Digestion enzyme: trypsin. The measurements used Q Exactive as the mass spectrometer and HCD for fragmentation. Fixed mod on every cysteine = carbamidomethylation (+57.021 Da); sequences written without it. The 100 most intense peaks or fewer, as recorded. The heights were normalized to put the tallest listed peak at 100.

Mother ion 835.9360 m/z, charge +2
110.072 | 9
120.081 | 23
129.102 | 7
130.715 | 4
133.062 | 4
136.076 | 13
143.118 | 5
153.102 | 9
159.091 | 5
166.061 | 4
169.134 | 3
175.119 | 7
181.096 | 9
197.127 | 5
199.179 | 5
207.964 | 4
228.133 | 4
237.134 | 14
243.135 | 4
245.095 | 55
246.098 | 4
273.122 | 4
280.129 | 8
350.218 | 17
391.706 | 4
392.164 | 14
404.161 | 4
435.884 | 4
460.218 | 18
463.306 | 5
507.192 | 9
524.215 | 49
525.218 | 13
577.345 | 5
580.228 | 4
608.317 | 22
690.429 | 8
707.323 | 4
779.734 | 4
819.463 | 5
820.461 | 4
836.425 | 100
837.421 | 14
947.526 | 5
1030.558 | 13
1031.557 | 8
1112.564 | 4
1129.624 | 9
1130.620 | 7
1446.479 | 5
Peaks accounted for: 133.062 (y1), 280.129 (y2), 524.215 (y4), 237.134 (b2), 350.218 (b3), 463.306 (b4), 577.345 (b5), 690.429 (b6), 819.463 (b7), 947.526 (b8), 460.218 (y4-CH4SO), 507.192 (y4-NH3), 1030.558 (b9-H2O), 1129.624 (b10-H2O), 169.134 (int VP-CO), 197.127 (int VP), 228.133 (int IN), 243.135 (int LE), 245.095 (int PM[+15.9949]), 392.164 (int PM[+15.9949]F), 110.072 (immonium H), 120.081 (immonium F), 246.098 (int PM[+15.9949] isotope), 525.218 (y4 isotope), 820.461 (b7 isotope), 1031.557 (b9-H2O isotope), 1130.620 (b10-H2O isotope)
Proposed peptides:
- VHIINLEQTVPM[+15.9949]FN	good
Modifications: oxidation on M12
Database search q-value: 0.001
Termini: one end was not made by the enzyme
Residues the ladder does not order: V1-H2, T9-V10, P11-M12